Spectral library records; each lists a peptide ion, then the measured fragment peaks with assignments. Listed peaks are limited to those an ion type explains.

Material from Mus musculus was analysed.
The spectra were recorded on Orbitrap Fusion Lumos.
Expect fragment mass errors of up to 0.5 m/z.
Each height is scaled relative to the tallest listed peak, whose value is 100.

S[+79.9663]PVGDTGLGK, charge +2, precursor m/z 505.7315
129.1:64.24 y1-H2O
147.1:46.96 y1
167.1:59.84 b2-H3PO4
187.1:20.64 y2-NH3
204.2:44.10 y2
238.2:25.47 y5++
266.2:100.00 b3-H3PO4
422.3:28.76 y9++
456.6:46.96 parent-H3PO4++
475.3:28.02 y5
647.3:74.29 y7
648.4:33.04 y7 13C
746.4:19.81 y8
Probability correct: 0.99

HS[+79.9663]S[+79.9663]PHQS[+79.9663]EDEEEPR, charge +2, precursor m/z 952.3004
207.1:8.97 b2-H3PO4
255.2:16.04 y2-NH3
272.2:100.00 y2
305.3:10.88 b2
401.2:11.87 y3
659.4:19.65 y5
660.3:8.12 y5 13C
668.1:10.15 y11-H3PO4++ or y10++
751.3:10.46 y12-H3PO4++
774.4:10.74 y6
800.7:9.86 y12++
903.4:8.98 y7 or b7-H3PO4
972.6:14.32 y8-H3PO4
1100.6:22.27 y9-H3PO4
1101.6:13.16 y9-H3PO4 13C
1237.6:7.12 y10-H3PO4
1334.7:12.56 y11-H3PO4
1335.8:26.20 y10
Probability correct: 0.99